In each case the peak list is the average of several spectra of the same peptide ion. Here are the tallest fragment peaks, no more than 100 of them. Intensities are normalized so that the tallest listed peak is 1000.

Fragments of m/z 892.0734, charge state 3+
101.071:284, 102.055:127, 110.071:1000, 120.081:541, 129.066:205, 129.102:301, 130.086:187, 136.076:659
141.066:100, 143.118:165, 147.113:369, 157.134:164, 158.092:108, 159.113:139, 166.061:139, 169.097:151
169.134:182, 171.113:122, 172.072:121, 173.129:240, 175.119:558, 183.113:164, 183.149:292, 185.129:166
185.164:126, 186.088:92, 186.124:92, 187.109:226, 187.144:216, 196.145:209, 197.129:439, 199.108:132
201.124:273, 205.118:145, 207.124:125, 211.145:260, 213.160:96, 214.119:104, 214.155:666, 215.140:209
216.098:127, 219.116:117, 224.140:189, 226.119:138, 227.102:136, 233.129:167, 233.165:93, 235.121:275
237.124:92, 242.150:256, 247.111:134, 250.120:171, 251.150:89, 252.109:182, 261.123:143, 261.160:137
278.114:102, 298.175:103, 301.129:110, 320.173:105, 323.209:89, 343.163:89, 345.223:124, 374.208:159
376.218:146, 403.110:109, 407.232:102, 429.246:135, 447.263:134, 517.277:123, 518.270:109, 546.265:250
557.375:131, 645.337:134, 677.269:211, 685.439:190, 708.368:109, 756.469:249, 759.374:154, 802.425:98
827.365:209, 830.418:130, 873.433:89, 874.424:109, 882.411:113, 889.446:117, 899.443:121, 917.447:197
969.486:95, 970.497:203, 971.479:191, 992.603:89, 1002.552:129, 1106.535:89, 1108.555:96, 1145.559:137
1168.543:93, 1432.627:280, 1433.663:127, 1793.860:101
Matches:
* RYPEVNASIDGDDVVYHNYFDVS (confidence 90%)
Elemental formula: C119H168N30O41; Protein's organism: Escherichia coli
Identified fragments: 110.071 H immonium, 136.076 Y immonium, 120.081 F immonium, 1432.627 b13, 546.265 b4, 187.109 y2-H2O, 917.447 b8, 759.374 b6, 205.118 y2, 1145.559 b10, 645.337 b5, 830.418 b7, 102.055 E immonium, 899.443 b8-H2O, 889.446 a8, 518.270 a4, 403.110 internal DGDD, 320.173 b2, 1793.860 b16, 802.425 a7, 343.163 internal EVN

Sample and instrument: Sample organism: Escherichia coli. Fragmentation by HCD.